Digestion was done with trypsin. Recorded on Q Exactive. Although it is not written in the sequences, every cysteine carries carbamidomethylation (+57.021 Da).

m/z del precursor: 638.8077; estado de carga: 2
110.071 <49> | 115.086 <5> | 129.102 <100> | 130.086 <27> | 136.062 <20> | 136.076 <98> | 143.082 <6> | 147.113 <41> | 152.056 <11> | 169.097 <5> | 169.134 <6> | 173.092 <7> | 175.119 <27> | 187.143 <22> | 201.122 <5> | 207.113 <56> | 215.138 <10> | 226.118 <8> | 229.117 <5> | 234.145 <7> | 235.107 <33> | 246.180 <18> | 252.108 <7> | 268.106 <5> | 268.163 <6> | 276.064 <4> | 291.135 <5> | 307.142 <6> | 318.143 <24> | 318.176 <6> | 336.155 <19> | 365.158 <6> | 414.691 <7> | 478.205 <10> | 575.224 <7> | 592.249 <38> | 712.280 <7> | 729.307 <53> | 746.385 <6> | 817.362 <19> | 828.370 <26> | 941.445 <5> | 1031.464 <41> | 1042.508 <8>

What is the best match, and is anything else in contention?
YATLVHNCGNK (confidence 0.99)

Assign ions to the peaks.
imm H = 110.071, y1-H2O = 129.102, y1-NH3 = 130.086, imm Y = 136.076, y1 = 147.113, AT internal = 173.092, TL-CO internal = 187.143, a2 = 207.113, TL internal = 215.138, b2 = 235.107, HN internal = 252.108, b3-H2O = 318.143, y3 = 318.176, b3 = 336.155, y6++ = 365.158, y7++ = 414.691, y4 = 478.205, y5-NH3 = 575.224, y5 = 592.249, y6-NH3 = 712.280, y6 = 729.307, y7 = 828.370, y9 = 1042.508

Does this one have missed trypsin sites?
No site was missed.

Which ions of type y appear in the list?
y1, y3, y4, y5, y6, y7 and y9.